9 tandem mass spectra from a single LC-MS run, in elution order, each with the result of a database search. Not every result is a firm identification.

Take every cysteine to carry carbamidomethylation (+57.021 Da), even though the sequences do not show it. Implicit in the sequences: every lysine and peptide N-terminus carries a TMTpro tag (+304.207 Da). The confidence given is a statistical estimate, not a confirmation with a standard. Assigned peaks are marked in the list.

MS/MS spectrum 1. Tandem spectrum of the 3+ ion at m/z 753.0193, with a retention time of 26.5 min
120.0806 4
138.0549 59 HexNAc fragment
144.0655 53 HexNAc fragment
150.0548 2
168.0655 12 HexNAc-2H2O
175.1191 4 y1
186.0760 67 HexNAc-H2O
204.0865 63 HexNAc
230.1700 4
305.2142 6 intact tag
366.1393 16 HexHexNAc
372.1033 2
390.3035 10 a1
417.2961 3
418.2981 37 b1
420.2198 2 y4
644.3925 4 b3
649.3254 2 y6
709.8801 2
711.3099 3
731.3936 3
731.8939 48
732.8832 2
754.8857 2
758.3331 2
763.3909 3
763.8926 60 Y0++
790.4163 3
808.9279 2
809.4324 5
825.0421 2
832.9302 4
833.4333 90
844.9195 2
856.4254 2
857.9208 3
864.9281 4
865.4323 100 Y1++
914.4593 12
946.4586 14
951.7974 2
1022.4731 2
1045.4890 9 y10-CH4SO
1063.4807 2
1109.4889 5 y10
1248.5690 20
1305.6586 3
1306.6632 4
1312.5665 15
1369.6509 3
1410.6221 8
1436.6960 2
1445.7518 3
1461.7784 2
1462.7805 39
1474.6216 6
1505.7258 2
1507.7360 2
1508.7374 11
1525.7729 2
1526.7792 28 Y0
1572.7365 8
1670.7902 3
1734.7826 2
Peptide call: LPEM[+15.9949]STQSASR plus O-linked sugar of composition HexNAc2Hex2 (+730.264 Da), site not determined
Confidence: 0.90

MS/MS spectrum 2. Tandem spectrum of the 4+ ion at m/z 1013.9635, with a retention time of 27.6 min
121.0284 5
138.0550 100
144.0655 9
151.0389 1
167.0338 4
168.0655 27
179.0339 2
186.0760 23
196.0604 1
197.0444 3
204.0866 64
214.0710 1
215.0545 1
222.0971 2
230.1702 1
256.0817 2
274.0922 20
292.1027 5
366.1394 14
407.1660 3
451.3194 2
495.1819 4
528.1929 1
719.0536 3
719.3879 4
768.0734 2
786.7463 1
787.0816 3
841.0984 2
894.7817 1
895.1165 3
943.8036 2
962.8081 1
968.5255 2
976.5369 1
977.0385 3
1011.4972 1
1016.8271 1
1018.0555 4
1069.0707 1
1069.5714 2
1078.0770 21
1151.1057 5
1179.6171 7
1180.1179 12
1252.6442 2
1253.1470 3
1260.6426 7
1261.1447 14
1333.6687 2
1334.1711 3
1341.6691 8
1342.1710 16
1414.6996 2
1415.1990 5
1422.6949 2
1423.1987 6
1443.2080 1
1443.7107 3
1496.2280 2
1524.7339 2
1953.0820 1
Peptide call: not identified

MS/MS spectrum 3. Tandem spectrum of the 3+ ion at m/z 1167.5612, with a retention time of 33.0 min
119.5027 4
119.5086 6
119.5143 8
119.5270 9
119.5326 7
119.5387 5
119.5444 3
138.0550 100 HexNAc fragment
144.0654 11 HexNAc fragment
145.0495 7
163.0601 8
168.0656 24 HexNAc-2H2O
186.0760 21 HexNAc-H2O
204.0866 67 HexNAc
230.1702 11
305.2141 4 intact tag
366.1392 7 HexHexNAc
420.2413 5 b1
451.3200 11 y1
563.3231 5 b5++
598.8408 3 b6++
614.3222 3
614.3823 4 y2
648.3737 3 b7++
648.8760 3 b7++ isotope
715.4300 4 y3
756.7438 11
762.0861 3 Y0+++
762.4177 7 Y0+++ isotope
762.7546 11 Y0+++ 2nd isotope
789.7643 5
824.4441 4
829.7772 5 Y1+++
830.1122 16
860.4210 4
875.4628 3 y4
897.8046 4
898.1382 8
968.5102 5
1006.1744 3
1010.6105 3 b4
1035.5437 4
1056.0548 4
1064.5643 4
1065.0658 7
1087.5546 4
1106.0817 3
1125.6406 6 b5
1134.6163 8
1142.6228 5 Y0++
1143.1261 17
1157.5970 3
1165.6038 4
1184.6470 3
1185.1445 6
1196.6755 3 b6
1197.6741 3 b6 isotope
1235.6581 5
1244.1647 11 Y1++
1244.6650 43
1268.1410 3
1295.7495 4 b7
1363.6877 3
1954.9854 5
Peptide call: DTGKDAVN[+1216.4229]CTYK
Confidence: 0.90
Molecular formula: C126[13C]21H241N21[15N]6O66S
Theoretical neutral mass: 3499.6579 Da
Precursor mass error: +1.1 ppm
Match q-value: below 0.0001

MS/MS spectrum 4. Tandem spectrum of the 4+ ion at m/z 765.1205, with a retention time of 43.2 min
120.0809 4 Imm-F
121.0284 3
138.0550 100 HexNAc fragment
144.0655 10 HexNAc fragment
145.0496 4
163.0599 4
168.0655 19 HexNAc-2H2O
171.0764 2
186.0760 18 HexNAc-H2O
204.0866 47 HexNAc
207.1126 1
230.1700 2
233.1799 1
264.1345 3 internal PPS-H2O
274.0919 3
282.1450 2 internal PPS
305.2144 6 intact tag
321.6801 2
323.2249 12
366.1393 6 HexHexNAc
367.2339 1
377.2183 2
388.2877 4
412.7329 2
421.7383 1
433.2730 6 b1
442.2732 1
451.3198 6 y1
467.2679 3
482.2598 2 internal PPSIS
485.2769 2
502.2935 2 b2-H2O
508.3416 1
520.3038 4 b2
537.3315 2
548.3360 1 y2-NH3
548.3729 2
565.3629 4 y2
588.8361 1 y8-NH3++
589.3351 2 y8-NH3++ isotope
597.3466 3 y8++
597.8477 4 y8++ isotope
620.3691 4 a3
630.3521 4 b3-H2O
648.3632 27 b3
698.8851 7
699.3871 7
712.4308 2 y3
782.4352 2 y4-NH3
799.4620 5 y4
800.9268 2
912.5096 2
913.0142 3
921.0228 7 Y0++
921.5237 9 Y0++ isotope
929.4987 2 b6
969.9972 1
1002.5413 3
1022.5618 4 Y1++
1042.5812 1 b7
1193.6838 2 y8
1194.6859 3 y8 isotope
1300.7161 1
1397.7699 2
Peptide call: QSQPPSISFN[+1216.4229]K
Confidence: 0.90
Molecular formula: C116[13C]14H211N19[15N]4O59
Theoretical neutral mass: 3056.4569 Da
Precursor mass error: -1.3 ppm
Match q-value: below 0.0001

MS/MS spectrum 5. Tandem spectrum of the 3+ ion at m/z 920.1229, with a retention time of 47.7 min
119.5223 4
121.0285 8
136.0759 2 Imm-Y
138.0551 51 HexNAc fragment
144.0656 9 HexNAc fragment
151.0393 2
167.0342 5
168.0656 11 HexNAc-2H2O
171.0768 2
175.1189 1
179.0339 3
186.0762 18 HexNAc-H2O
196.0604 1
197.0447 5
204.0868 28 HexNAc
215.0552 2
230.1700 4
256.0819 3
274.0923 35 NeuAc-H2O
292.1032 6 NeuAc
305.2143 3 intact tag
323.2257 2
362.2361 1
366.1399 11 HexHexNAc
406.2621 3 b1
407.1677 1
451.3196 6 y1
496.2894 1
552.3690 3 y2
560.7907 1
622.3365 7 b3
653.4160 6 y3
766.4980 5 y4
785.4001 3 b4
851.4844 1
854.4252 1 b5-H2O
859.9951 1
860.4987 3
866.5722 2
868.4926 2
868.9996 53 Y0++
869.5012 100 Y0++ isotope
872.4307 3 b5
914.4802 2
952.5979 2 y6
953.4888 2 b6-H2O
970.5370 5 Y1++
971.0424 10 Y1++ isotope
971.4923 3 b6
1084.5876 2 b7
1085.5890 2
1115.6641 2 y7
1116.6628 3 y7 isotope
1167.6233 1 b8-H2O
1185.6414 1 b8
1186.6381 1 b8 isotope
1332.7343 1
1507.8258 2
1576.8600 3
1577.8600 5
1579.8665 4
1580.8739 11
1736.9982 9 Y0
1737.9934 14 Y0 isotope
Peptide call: TTDYSVLTTK + O-linked sugar of composition HexNAc2Hex2NeuAc1 (+1021.360 Da) (site open)
Confidence: 0.90

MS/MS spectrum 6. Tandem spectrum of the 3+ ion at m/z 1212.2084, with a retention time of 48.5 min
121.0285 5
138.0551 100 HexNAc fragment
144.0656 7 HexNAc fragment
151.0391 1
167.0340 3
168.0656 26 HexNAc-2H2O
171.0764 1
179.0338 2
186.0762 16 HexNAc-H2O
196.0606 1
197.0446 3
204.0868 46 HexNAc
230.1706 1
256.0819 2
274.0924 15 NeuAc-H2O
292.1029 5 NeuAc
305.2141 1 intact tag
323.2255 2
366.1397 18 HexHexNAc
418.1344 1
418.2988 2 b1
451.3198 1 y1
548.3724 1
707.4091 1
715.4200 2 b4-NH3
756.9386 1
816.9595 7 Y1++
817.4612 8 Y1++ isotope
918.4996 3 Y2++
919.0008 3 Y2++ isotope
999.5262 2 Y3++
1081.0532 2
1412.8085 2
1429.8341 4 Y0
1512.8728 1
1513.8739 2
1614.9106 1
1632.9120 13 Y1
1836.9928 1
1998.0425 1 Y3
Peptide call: LISN[+2204.7724]CSK
Confidence: 0.90
Molecular formula: C133[13C]14H246N18[15N]4O79S
Theoretical neutral mass: 3633.5980 Da
Precursor mass error: +1.5 ppm
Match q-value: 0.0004

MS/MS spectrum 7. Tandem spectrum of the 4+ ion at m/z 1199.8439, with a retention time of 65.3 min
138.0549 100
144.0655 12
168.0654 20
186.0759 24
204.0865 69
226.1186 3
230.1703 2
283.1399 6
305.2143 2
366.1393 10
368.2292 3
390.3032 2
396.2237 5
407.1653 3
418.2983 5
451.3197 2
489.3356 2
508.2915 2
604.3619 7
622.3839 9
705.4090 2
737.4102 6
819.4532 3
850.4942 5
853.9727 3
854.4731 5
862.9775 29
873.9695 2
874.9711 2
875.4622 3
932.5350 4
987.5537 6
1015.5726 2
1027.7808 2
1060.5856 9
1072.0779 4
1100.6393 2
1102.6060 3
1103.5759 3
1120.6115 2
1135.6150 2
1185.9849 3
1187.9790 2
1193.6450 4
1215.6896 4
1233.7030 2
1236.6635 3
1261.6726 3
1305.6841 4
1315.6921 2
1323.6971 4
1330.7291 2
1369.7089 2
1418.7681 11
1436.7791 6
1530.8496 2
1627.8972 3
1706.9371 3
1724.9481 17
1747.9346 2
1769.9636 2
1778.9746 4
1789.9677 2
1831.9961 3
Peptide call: unassigned

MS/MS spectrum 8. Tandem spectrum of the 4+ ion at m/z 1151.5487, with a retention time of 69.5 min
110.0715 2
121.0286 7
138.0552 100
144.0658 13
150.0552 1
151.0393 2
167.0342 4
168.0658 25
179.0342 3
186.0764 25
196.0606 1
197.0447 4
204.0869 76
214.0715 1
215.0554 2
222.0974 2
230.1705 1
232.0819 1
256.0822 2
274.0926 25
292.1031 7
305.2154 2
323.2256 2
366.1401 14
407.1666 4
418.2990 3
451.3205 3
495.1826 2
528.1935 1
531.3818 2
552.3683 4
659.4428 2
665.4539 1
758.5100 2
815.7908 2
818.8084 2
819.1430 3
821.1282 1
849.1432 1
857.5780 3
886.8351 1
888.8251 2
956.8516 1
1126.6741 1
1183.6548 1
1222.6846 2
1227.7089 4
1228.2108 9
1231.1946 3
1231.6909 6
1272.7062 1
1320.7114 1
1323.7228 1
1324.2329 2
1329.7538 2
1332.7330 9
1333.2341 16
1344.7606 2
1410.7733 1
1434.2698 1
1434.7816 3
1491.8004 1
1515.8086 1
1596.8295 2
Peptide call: unassigned

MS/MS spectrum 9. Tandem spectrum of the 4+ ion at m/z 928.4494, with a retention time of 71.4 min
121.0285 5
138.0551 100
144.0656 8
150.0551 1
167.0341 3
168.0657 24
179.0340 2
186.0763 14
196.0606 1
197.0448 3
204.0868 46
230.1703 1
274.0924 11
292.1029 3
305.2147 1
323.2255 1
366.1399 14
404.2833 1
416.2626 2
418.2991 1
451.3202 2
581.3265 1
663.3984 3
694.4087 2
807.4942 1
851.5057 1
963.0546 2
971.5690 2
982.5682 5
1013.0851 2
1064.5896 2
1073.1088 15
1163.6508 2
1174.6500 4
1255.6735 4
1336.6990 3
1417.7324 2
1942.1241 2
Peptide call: no confident match

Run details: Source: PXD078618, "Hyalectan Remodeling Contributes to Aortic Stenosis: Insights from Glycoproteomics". Material from Homo sapiens was analysed. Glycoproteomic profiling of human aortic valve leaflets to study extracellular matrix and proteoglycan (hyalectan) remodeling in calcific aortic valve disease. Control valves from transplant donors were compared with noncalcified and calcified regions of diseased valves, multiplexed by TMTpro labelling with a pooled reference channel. Recorded for this sample: material: aortic valve leaflet; extract: guanidine HCl extract, glycopeptide enriched (HILIC-Z); multiplexed groups: control valve, noncalcified and calcified regions of diseased valve, pooled reference. Protein digestion was performed with trypsin. For these measurements the instrument was Orbitrap Ascend and fragmentation was done by HCD.